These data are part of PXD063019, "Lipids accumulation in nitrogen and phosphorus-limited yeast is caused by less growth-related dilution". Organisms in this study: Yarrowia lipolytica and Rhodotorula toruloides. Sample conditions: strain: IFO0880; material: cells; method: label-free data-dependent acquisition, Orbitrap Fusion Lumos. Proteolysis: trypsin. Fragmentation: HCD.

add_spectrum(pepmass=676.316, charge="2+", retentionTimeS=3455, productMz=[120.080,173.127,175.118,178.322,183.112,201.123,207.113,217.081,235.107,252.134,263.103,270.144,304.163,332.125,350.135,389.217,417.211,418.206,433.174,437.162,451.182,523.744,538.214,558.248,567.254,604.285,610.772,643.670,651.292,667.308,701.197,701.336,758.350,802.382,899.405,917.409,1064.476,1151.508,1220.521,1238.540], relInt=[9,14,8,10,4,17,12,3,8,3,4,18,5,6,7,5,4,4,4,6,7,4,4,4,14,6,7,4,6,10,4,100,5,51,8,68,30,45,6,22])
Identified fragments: 701.336 is y(5)+, 917.409 is y(7)+, 802.382 is y(6)+, 1151.508 is y(9)+, 1064.476 is y(8)+, 1238.540 is y(10)+, 270.144 is b(3)-H2O+, 201.123 is b(2)+, 567.254 is y(9)-H2O++, 173.127 is a(2)+, 207.113 is int. SF-CO, 667.308 is precursor-H2O++, 120.080 is imm F, 175.118 is y(1)+, 235.107 is int. SF, 899.405 is y(7)-H2O+, 350.135 is int. SFD, 610.772 is y(10)-H2O++, 451.182 is int. SFDT, 651.292 is b(6)+, 332.125 is int. SFD-H2O, 437.162 is int. SSFD, 604.285 is y(4)+, 1220.521 is y(10)-H2O+, 304.163 is y(2)+, 183.112 is b(2)-H2O+, 263.103 is int. FD, 417.211 is b(4)-H2O+, 418.206 is y(3)+, 217.081 is int. DT
Peptide call: LSSFDTPWNER - near certain, 99%
Mods: none
Formula: C60H86N16O20
Bonds covered: 10 of 10
Species: Rhodotorula toruloides
Measured neutral mass: 1350.617 Da
Order taken from the database: none